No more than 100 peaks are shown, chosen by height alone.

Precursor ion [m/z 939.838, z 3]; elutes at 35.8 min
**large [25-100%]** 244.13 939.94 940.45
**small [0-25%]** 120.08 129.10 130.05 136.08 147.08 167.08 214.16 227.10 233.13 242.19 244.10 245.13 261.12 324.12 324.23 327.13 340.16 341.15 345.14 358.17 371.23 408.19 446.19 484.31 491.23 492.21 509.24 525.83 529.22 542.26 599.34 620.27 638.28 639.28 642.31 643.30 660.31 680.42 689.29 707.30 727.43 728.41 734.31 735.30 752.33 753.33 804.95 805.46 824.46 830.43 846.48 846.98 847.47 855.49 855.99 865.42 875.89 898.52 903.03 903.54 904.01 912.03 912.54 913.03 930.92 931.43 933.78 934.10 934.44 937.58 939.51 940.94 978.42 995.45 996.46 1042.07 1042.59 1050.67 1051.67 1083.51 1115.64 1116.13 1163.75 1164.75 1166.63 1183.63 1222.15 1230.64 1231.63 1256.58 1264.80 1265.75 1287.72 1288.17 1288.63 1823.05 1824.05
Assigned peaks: y1 +Q (147.08) | y2 +P (244.13) | y3 +N (358.17) | y8 (995.45) | b2 +LK (242.19) | b3 +E (371.23) | b4 +I (484.31) | b5 +D (599.34) | b6 +K (727.43) | b8 +PI (937.58) | b9 +L (1050.67) | b9^2 (525.83) | b10 +I (1163.75) | b11 +T (1264.80) | b14^2 +TNE (804.95) | b15^2 +T (855.49) | b16 +L (1823.05) | b16^2 (912.03) | b18^2 +PY (1042.07) | b19^2 +F (1115.64) | y1-NH3 (130.05) | y2-NH3 (227.10) | y3-H2O (340.16) | y3-NH3 (341.15) | y8-NH3 (978.42) | b15-H2O^2 (846.48) | b16-H2O^2 (903.03) | b21-NH3^2 (1222.15) | int. PY-CO (233.13) | int. PY (261.12) | int. PIL (324.23) | int. TNE-H2O (327.13) | int. TNE (345.14) | int. PYF (408.19) | int. FTEN (492.21) | int. PYFT (509.24) | int. PYFTE (638.28) | int. PYFTEN (752.33) | immonium F (120.08) | immonium Y (136.08) | y2 isotope (245.13) | int. PYFTE isotope (639.28) | int. PYFTEN isotope (753.33) | b15-H2O^2 isotope (846.98) | b15^2 isotope (855.99) | b16-H2O^2 isotope (903.54) | b16^2 isotope (912.54) | b9 isotope (1051.67) | b10 isotope (1164.75) | b16 isotope (1824.05)
Proposed peptide: LKEIDKPILITTNETLPYFTENPQ (99%)
Mods: none
Molecular formula: C129H205N29O41
Explained intensity: 59%
Backbone bonds with an ion: 17 of 23
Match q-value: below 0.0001
Protein match: Conserved hypothetical archaeal protein (MMP1644, Q6LWR3)
Location: 260-283
Measured neutral mass: 2816.492 Da

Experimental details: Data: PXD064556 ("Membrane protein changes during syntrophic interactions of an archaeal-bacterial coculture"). Organisms in this study: Nitratidesulfovibrio vulgaris str. Hildenborough and Methanococcus maripaludis S2. Sample details: treatment: monoculture; material: whole cells; medium: CCMA medium, anaerobic, 37 °C; time: stationary phase. Proteins were proteolysed with trypsin. Setup: Orbitrap Exploris 480, HCD.